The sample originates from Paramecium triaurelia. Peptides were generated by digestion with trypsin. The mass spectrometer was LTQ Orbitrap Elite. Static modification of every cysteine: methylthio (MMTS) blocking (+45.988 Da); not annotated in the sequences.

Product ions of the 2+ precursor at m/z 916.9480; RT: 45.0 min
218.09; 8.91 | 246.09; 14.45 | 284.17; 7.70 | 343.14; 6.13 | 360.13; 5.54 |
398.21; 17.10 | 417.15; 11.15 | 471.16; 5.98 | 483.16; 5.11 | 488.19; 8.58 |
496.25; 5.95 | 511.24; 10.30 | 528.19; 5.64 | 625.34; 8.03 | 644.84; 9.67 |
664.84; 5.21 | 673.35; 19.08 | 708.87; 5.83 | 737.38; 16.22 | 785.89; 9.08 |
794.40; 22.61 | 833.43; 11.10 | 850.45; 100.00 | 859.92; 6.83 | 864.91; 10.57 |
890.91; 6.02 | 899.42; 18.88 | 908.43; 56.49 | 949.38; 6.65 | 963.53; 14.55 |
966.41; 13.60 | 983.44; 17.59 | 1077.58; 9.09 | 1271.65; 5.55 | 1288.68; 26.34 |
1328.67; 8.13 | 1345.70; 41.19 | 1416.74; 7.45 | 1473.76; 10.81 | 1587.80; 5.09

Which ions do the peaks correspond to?
284.17 = y2 +HK, 398.21 = y3 +N, 625.34 = y5 +NI, 850.45 = y7 +PQ, 963.53 = y8 +L, 1077.58 = y9 +N, 1288.68 = y11 +PN, 644.84 = y11++, 1345.70 = y12 +G, 673.35 = y12++, 1416.74 = y13 +A, 708.87 = y13++, 1473.76 = y14 +G, 737.38 = y14++, 1587.80 = y15 +N, 794.40 = y15++, 859.92 = y16++ +M, 246.09 = b2 +NM, 360.13 = b3 +N, 417.15 = b4 +G, 488.19 = b5 +A, 983.44 = b10, 833.43 = y7-NH3, 1271.65 = y11-NH3, 1328.67 = y12-NH3, 664.84 = y12-NH3++, 785.89 = y15-NH3++, 471.16 = b5-NH3, 528.19 = b6-NH3, 966.41 = b10-NH3, 218.09 = a2, 908.43 = precursor-NH3++

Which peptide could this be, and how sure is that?
NMNGAGPNNLPQNINHK
Chance of being right: 99%